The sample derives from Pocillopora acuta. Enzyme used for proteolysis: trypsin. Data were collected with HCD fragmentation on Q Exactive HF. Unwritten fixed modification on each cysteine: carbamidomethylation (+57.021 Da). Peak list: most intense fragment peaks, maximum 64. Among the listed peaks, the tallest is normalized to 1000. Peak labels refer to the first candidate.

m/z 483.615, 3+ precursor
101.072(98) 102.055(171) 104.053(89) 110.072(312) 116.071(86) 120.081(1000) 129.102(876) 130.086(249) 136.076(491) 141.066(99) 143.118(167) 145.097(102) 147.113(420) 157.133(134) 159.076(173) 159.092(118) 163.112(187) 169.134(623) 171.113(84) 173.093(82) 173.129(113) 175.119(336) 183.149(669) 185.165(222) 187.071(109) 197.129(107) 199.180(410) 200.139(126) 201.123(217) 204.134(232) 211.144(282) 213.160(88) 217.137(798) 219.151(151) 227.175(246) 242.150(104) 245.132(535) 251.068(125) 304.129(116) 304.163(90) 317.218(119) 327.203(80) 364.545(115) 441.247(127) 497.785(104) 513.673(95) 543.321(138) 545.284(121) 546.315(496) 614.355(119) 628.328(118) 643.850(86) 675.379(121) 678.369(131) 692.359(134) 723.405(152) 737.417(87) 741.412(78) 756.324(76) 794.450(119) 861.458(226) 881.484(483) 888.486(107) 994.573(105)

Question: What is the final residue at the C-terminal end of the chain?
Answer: Lysine (K).

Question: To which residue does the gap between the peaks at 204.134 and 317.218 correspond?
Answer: The distance between the peaks is 113.084, which fits the residue mass of leucine or isoleucine (L/I), 113.084.

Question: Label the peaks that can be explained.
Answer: y1 at 147.113 | y2 at 204.134 | y3 at 317.218 | y8 at 794.450 | y9 at 881.484 | y9 2+ at 441.247 | y10 at 994.573 | y10 2+ at 497.785 | y11 2+ at 546.315 | y11 3+ at 364.545 | b2 at 245.132 | y1-H2O at 129.102 | y1-NH3 at 130.086 | b12-H2O 2+ at 614.355 | a2 at 217.137 | imm. M at 104.053 | imm. H at 110.072

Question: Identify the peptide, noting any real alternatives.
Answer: LMIPISGPHSVIGK
Confidence in the match: very strong